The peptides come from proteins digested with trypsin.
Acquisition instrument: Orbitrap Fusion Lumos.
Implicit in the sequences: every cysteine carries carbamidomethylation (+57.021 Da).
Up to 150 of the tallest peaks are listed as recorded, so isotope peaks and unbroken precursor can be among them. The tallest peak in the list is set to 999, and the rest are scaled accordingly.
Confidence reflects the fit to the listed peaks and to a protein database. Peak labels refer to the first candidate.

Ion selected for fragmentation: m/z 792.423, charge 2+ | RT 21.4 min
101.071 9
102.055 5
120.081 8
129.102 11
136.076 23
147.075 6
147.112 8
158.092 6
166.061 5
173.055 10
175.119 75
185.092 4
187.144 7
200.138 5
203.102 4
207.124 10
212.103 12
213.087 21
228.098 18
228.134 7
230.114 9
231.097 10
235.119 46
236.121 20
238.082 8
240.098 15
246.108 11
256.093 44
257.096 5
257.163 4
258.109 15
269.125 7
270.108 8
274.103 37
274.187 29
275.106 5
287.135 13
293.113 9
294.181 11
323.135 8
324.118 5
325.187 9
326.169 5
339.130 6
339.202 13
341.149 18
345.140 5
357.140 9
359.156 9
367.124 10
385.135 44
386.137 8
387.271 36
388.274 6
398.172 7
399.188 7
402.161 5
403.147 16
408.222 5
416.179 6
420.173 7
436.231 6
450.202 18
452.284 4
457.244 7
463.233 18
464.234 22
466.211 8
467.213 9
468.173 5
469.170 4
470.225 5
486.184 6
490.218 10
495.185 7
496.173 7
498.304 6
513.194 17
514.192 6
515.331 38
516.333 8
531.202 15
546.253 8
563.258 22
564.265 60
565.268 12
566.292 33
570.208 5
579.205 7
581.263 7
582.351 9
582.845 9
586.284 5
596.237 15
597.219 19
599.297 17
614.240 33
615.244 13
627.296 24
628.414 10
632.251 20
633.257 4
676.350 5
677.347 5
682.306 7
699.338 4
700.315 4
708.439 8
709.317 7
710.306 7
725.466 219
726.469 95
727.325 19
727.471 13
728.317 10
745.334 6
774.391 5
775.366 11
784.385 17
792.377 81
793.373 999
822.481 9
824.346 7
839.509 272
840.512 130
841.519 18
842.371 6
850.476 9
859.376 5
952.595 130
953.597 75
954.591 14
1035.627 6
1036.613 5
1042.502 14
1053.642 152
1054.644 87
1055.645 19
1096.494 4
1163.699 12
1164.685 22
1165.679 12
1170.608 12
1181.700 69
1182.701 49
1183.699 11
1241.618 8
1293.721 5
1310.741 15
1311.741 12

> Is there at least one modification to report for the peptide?
No, none to report.

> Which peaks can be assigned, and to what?
175.12  y1 +R
274.19  y2 +V
387.27  y3 +I
515.33  y4 +Q
628.41  y5 +I
725.47  y6 +P
839.51  y7 +N
952.60  y8 +I
1053.64  y9 +T
1181.70  y10 +Q
1310.74  y11 +E
173.06  b2 +DG
274.10  b3 +T
403.15  b4 +E
531.20  b5 +Q
632.25  b6 +T
745.33  b7 +I
859.38  b8 +N
158.09  y1-NH3
257.16  y2-NH3
498.30  y4-NH3
708.44  y6-NH3
822.48  y7-NH3
1035.63  y9-H2O
1036.61  y9-NH3
1163.70  y10-H2O
582.35  y10-H2O²⁺
582.85  y10-NH3²⁺
1293.72  y11-NH3
256.09  b3-H2O
385.14  b4-H2O
513.19  b5-H2O
614.24  b6-H2O
727.33  b7-H2O
246.11  a3
200.14  int. IN-CO
203.10  int. TE-CO
212.10  int. NP
213.09  int. TE-H2O
228.13  int. IN
230.11  int. QT
231.10  int. TE
240.10  int. EQ-H2O
258.11  int. EQ
325.19  int. INP
339.20  int. PIQ
359.16  int. TEQ
416.18  int. GTEQ
452.28  int. PIQI
101.07  immonium Q
102.06  immonium E
257.10  b3-H2O 13C
275.11  b3 13C
386.14  b4-H2O 13C
388.27  y3 13C
516.33  y4 13C
615.24  b6-H2O 13C
633.26  b6 13C
726.47  y6 13C
727.47  y6 13C2
840.51  y7 13C
841.52  y7 13C2
953.60  y8 13C
1054.64  y9 13C
1055.65  y9 13C2
1182.70  y10 13C
1183.70  y10 13C2
1311.74  y11 13C

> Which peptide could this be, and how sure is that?
DGTEQTINPIQIVR [99%]

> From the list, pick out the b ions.
b2, b3, b4, b5, b6, b7 and b8.

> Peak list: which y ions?
y1, y2, y3, y4, y5, y6, y7, y8, y9, y10 and y11.

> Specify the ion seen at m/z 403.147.
The peak at m/z 403.147 is assigned to b4, which represents the first 4 residues (DGTE), charge 1+.